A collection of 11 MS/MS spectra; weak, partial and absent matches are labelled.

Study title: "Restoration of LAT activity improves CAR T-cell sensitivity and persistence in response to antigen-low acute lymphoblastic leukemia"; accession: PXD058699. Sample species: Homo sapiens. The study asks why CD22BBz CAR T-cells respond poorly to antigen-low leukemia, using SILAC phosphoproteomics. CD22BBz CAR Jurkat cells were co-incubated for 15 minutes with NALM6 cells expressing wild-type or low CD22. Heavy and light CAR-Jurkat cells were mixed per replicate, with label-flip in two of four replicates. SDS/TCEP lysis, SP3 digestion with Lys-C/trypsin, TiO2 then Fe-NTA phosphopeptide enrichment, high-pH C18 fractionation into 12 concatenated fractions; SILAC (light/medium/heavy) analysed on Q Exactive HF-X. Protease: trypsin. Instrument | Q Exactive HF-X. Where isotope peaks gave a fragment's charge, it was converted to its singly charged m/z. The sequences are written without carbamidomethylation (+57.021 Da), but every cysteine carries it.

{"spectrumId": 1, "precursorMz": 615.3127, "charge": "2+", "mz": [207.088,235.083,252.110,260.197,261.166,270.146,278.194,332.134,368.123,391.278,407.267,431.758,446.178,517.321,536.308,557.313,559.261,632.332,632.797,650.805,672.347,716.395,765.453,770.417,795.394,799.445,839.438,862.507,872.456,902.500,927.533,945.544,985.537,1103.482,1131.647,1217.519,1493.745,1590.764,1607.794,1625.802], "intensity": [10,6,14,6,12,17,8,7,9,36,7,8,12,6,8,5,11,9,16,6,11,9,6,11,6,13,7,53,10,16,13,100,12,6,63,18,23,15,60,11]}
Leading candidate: SVT(ph)PTKEFLK (65%); else S(ph)VTPTKEFLK (30%)
What each peak is for the leading candidate: y8-H3PO4 (945.544) | y7 (862.507) | b3-H3PO4 (270.146) | b9-H3PO4 (985.537) | b8-H3PO4 (872.456) | b3 (368.123) | y4 (536.308) | y7++ (431.758) | y3 (407.267) | y2 (260.197) | y6 (765.453)

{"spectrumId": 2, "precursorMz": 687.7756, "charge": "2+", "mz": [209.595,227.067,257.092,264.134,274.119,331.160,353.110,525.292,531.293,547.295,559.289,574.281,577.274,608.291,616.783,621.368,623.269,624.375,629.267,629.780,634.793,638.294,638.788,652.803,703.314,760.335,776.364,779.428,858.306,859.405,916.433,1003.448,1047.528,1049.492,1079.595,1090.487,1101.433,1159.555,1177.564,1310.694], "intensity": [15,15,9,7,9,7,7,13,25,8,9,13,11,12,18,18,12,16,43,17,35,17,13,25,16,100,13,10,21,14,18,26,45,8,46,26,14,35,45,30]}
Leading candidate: WSSGVGGS(ph)GGGSSGR (90%); else WSSGVGGSGGGSS(ph)GR (5%); else WSSGVGGSGGGS(ph)SGR (5%)
What each peak is for the leading candidate: y10-H3PO4 (760.335) | y14-H3PO4 (1090.487) | y13-H3PO4 (1003.448) | y10 (858.306) | y12-H3PO4 (916.433) | y9-H3PO4 (703.314) | y11-H3PO4 (859.405) | y13 (1101.433) | parent-H3PO4++ (638.788) | y7 (577.274) | b2 (274.119) | int(SSGV) (331.160)

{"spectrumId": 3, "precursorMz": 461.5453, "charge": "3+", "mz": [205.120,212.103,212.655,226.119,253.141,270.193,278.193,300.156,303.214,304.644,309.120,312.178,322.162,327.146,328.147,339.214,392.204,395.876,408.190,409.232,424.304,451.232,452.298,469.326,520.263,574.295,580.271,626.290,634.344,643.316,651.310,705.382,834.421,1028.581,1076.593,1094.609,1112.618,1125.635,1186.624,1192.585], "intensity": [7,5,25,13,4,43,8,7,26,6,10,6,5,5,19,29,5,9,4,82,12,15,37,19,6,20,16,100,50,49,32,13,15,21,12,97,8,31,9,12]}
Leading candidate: AS(ph)PNVEAPQPHR (90%)
What each peak is: y3 (409.232) | y5 (634.344) | b7-H3PO4 (651.310) | b6-H3PO4 (580.271) | y7 (834.421) | b5-H3PO4 (451.232) | y6 (705.382) | int(VEA) (300.156) | y3++ (205.120) | y2 (312.178) | y4-NH3 (520.263) | y3-NH3 (392.204)

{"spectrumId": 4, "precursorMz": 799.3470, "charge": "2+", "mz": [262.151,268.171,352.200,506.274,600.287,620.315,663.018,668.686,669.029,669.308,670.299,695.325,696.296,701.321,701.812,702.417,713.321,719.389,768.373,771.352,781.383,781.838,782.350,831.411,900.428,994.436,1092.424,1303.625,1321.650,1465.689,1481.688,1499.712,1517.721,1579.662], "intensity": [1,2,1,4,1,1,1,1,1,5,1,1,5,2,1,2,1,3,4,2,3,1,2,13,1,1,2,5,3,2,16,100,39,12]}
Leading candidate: GNQSGRS(ph)PNNPFSR (90%)
What each peak is: y7 (831.411) | b7-H3PO4 (669.308) | y4 (506.274) | b10 (1092.424) | b6 (600.287) | y5 (620.315) | y2 (262.151) | y8-H3PO4 (900.428)

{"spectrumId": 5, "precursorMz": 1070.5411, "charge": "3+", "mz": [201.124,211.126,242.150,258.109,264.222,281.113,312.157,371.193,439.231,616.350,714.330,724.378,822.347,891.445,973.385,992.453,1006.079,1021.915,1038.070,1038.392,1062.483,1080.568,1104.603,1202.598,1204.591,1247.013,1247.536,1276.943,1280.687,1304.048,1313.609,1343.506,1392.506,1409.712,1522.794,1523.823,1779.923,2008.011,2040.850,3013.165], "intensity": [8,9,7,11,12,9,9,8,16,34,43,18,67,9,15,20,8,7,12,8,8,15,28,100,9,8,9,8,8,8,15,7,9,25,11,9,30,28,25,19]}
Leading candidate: GPGQVPTATSALSLELQEVEPLGLPQAS(ph)PSR (70%); else GPGQVPTATSALSLELQEVEPLGLPQASPS(ph)R (20%)
What each peak is for the leading candidate: y11 (1202.598) | y7 (822.347) | b18 (1779.923) | y11-H3PO4 (1104.603) | b20 (2008.011) | b15 (1409.712) | y9 (992.453) | y7-H3PO4 (724.378) | b5 (439.231) | b12 (1080.568) | y12-H2O (1313.609) | int(QE) (258.109) | b16 (1522.794) | b14 (1280.687) | int(ELQ) (371.193) | int(LS) (201.124) | int(LQ) (242.150)

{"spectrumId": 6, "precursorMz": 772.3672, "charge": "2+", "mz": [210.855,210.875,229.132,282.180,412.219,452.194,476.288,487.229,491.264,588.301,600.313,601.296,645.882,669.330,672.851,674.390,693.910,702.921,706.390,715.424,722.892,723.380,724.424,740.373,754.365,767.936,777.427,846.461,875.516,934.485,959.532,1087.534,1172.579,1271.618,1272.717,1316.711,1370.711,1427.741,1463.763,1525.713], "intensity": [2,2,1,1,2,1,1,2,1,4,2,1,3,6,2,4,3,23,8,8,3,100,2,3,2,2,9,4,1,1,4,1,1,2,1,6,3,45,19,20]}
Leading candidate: ESNRLS(ph)APSYLAR (99%)
What each peak is: parent-H3PO4++ (723.380) | y7 (777.427) | y6 (706.390) | y12-H3PO4 (1316.711) | b6-H3PO4 (669.330) | y9-H3PO4 (959.532) | y8-H3PO4 (846.461) | b7-H3PO4 (740.373) | b4 (487.229) | b5 (600.313) | b12-H3PO4 (1271.618) | b10-H3PO4 (1087.534) | y2-NH3 (229.132)

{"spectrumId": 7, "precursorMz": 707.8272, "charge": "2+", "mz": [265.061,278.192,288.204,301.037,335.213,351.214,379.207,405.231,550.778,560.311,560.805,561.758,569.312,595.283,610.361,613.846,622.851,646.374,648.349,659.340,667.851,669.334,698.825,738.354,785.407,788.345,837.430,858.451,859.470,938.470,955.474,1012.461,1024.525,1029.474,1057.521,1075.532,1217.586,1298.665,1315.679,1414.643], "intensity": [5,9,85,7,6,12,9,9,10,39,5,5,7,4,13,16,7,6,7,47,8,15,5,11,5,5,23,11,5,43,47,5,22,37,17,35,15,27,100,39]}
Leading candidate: GALHTVS(ph)HEDIR (65%); else GALHT(ph)VSHEDIR (35%)
What each peak is for the leading candidate: y2 (288.204) | y8-H3PO4 (938.470) | parent (1414.643) | b10-H3PO4 (1029.474) | y9-H3PO4 (1075.532) | y7-H3PO4 (837.430) | y5 (669.334) | a4 (351.214) | y6-H3PO4 (738.354) | b4 (379.207) | b7-H3PO4 (648.349) | b8-H3PO4 (785.407) | parent-H2O++ (698.825)

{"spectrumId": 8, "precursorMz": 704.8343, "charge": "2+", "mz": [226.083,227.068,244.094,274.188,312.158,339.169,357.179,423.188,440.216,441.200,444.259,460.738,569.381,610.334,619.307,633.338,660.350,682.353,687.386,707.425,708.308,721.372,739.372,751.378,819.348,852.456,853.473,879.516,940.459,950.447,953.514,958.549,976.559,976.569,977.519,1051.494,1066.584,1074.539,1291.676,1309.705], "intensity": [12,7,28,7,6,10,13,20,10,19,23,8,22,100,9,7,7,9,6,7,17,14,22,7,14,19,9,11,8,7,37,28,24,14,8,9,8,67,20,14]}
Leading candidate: GNYPGPSS(ph)PVVVR (80%); else GNYPGPS(ph)SPVVVR (15%)
What each peak is for the leading candidate: y10 (1074.539) | y10-H3PO4 (976.559) | y5 (569.381) | y9-H3PO4 (879.516) | int(PGPS) (339.169) | y11++ (619.307) | y8++ (460.738) | y2 (274.188)
Likely interfering peptide: QDITLEPS(ph)PTAR [z=2] - b2 (244.094) | b3 (357.179) | y4 (444.259) | y6 (708.308) | y8 (950.447) | y9 (1051.494)

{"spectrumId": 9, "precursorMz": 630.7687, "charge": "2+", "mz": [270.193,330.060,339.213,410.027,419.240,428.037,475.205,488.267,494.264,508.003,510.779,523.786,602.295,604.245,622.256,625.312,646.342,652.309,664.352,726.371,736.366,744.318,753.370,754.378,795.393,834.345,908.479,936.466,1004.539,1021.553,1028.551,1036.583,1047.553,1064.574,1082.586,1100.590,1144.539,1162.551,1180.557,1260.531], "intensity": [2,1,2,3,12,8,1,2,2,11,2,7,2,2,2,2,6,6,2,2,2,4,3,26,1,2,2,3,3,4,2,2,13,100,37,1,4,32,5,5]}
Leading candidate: RLS(ph)THS(ph)PFR (85%)
What each peak is: y3 (419.240) | parent (1260.531) | b6-H3PO4 (744.318) | y5-H3PO4 (625.312) | b3-H3PO4 (339.213) | parent-NH3++ (622.256) | b2 (270.193) | y6-H3PO4 (726.371) | y4-H3PO4 (488.267)

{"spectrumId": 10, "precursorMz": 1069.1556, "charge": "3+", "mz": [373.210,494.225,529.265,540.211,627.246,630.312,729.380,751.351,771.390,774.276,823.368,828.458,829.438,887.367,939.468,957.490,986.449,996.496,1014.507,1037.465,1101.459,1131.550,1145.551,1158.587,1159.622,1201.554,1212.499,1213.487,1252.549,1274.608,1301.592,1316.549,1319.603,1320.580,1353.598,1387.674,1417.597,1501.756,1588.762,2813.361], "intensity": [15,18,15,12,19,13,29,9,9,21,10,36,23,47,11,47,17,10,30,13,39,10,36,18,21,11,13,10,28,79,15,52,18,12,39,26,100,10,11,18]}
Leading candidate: KEGISDVVEGMELNSSITSQDVLM(ox)SS(ph)PEK (95%)
What each peak is: y12 (1417.597) | b12 (1274.608) | y11 (1316.549) | b9 (957.490) | y7 (887.367) | y9 (1101.459) | y12-CH4SO (1353.598) | b11 (1145.551) | b8 (828.458) | b10 (1014.507) | b7 (729.380) | y11-CH4SO (1252.549) | b13 (1387.674) | y6 (774.276) | y5 (627.246) | y12-H3PO4 (1319.603) | y3 (373.210) | y5-H3PO4 (529.265) | y9-CH4SO (1037.465) | b6 (630.312) | y10-NH3 (1212.499) | y4 (540.211) | b9-H2O (939.468) | b15 (1588.762) | y7-CH4SO (823.368) | b10-H2O (996.496) | y10-H3PO4 (1131.550) | b14++ (751.351)

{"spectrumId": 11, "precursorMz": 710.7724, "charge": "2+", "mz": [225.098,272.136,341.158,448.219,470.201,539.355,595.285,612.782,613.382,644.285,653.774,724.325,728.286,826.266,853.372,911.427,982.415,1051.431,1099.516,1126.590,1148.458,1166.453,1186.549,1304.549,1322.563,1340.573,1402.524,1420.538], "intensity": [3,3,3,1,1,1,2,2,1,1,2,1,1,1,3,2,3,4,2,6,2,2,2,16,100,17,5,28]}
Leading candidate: RDS(ph)EEEFGSER (90%)
What each peak is: parent (1420.538) | y9-H3PO4 (1051.431) | b2 (272.136) | b3-H3PO4 (341.158) | y8 (982.415) | y7 (853.372) | y5 (595.285) | b10-H3PO4 (1148.458) | y6 (724.325) | b6-H3PO4 (728.286) | y4 (448.219) | b4-H3PO4 (470.201) | b6 (826.266)